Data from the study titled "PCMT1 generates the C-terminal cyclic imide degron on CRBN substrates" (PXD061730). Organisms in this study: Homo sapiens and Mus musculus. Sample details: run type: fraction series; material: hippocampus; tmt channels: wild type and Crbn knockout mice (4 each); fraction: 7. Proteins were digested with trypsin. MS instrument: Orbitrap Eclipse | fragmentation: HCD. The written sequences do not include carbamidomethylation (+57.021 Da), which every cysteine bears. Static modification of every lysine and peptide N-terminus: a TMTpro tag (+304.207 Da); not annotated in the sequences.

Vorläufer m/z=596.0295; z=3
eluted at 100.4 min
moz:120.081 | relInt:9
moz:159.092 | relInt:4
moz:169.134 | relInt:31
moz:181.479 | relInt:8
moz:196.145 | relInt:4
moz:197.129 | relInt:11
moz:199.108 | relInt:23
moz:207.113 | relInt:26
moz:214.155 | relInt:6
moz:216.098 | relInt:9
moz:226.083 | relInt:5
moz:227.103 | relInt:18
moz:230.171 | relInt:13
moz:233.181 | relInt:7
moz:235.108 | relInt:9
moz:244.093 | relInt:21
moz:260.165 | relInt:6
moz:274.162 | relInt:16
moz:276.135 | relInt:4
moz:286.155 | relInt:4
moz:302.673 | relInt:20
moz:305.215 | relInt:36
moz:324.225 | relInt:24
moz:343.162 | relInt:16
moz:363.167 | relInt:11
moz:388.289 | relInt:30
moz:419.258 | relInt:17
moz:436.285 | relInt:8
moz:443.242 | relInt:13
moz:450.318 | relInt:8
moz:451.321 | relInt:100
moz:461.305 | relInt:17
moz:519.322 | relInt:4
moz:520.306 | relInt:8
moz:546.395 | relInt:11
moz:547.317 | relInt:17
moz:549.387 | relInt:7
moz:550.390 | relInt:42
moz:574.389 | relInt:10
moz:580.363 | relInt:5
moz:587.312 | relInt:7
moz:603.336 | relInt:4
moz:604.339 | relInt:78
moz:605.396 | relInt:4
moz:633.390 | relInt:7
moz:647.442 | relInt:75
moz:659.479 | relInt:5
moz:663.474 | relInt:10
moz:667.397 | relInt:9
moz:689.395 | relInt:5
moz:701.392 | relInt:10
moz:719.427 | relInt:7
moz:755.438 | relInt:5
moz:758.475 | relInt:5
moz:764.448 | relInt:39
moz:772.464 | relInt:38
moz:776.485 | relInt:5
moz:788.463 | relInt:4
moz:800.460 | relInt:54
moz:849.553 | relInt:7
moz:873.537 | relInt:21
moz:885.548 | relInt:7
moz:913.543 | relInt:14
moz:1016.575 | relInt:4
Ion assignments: 451.32 y1, 550.39 y2, 647.44 y3, 324.23 y3++, 776.49 y4, 873.54 y5, 419.26 b1, 547.32 b2, 604.34 b3, 701.39 b4, 800.46 b5, 913.54 b6, 758.48 y4-H2O, 587.31 b3-NH3, 519.32 a2, 772.46 a5, 885.55 a6, 169.13 internal PV-CO, 197.13 internal PV, 199.11 internal PE-CO, 227.10 internal PE, 305.22 cleaved tag
Proposed peptide: NQGPVIPEPVK, near certain, 99%
Calculated monoisotopic mass: 1785.0646 Da
Mass error: +1.2 ppm